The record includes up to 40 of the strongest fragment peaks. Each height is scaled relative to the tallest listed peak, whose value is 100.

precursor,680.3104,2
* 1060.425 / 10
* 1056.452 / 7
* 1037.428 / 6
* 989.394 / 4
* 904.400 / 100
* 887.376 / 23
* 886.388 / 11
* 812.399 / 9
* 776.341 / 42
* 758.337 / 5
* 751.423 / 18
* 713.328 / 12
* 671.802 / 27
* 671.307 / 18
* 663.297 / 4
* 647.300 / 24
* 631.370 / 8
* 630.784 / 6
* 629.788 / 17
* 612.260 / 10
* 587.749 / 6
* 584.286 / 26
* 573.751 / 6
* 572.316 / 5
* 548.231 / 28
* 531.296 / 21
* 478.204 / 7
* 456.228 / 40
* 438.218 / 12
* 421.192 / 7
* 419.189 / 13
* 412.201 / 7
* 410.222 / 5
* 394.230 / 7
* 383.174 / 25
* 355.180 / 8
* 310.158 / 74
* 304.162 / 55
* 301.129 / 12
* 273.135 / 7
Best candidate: TK[+226.0776]QEVEDER
Chance of being right: 90%
Calculated mass: 1358.6136 Da | Matched intensity: 63% | Bond coverage: 7 of 8 | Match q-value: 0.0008 | Residues whose order the peaks leave open: E8-R9
Peak annotations:
* 1060.425 / 10 ?
* 1056.452 / 7 ?
* 1037.428 / 6 ?
* 989.394 / 4 ?
* 904.400 / 100 y7
* 887.376 / 23 y7-NH3
* 886.388 / 11 y7-H2O
* 812.399 / 9 b5
* 776.341 / 42 y6
* 758.337 / 5 y6-H2O
* 751.423 / 18 ?
* 713.328 / 12 b4
* 671.802 / 27 p-NH3++
* 671.307 / 18 p-H2O++
* 663.297 / 4 ?
* 647.300 / 24 y5
* 631.370 / 8 ?
* 630.784 / 6 ?
* 629.788 / 17 y8++
* 612.260 / 10 ?
* 587.749 / 6 ?
* 584.286 / 26 b3
* 573.751 / 6 ?
* 572.316 / 5 ?
* 548.231 / 28 y4
* 531.296 / 21 ?
* 478.204 / 7 ?
* 456.228 / 40 b2
* 438.218 / 12 b2-H2O
* 421.192 / 7 ?
* 419.189 / 13 y3
* 412.201 / 7 ?
* 410.222 / 5 ?
* 394.230 / 7 ?
* 383.174 / 25 ?
* 355.180 / 8 ?
* 310.158 / 74 ?
* 304.162 / 55 y2
* 301.129 / 12 ?
* 273.135 / 7 ?

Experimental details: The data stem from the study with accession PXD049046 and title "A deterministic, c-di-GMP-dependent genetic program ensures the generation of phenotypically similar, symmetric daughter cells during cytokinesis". The sample originates from Myxococcus xanthus. Sample details: material: cells; treatment: biotin 100 µM and cephalexin 35 µg/ml; time: 4 h; medium: 1% CTT liquid medium; extract: streptavidin enrichment of biotinylated proteins, on-bead tryptic digest. The digesting enzyme was trypsin. The instrument was Orbitrap Exploris 480, and the fragmentation method was HCD.